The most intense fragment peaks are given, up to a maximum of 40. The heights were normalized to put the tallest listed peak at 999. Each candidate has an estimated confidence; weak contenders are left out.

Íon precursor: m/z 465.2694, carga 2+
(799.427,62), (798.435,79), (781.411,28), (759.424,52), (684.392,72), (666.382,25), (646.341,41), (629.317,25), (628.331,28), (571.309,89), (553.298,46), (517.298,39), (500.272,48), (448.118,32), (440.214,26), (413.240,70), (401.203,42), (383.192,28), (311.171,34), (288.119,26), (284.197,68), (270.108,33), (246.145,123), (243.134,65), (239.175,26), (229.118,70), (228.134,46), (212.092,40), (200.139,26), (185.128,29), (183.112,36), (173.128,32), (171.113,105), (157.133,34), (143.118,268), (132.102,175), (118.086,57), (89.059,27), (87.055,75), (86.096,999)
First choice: GLIESALNL
ID confidence: 98%
Other possibilities: none found
Precursor mass error: +1.4 ppm | Share of listed intensity explained: 87% | Cleavages seen: 7 of 8 | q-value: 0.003 | Protein match: Protein RUFY3 (RUFY3, Q7L099) | Organism: Homo sapiens | Precursor neutral mass: 928.524 Da | Order taken from the database: G1-L2
Interpreted peaks:
86.096,L/I immonium
143.118,a2
132.102,y1
246.145,y2
171.113,b2
571.309,b6
798.435,b8
87.055,N immonium
684.392,b7
229.118,y2-NH3
413.240,b4
284.197,b3
243.134,internal-IE
759.424,y7
500.272,b5
228.134,y2-H2O
553.298,b6-H2O
401.203,internal-IESA
646.341,y6
517.298,y5
157.133,internal-AL-CO
270.108,internal-ESA-H2O
185.128,internal-AL
628.331,y6-H2O
781.411,b8-NH3
288.119,internal-ESA
629.317,y6-NH3
666.382,b7-H2O

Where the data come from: The sample was obtained from Homo sapiens. The analysis was done without digesting the sample with a protease. Mass spectrometer: Orbitrap Fusion. Fragmentation method: HCD.